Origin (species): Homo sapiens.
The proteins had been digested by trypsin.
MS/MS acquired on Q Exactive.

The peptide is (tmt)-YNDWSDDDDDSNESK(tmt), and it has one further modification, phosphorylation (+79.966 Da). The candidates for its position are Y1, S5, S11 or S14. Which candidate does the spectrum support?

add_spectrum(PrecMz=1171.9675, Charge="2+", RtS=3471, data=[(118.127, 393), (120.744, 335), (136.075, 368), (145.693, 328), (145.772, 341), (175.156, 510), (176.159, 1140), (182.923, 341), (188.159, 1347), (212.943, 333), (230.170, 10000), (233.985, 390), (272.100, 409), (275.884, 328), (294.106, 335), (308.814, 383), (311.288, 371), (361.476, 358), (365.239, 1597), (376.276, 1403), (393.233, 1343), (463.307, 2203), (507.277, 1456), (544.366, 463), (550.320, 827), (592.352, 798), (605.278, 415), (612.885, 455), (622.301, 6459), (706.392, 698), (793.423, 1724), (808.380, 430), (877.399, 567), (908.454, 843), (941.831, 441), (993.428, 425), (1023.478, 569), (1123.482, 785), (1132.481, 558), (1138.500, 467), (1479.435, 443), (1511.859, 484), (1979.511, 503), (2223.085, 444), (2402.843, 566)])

A modification at S5 accounts for b1 at 393.233, b2 at 507.277 and b3 at 622.301, whereas one at Y1 does not. Evidence: y5 at 793.423, y6 at 908.454 and y7 at 1023.478. Fits S5. Does not fit S11. Looking at y2 at 463.307, y5 at 793.423 and y6 at 908.454, the match is with S5, not with S14. Site assignment: S5 ((tmt)-YNDWS(ph)DDDDDSNESK(tmt)).

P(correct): 99%
Ion assignments:
- imm. Y, 136.075
- whole tag, 230.170
- a1, 365.239
- y1, 376.276
- b1, 393.233
- y2, 463.307
- b2, 507.277
- y3, 592.352
- b3-NH3, 605.278
- b3, 622.301
- y4, 706.392
- y5, 793.423
- b4, 808.380
- b5-H3PO4, 877.399
- y6, 908.454
- y7, 1023.478
- y8, 1138.500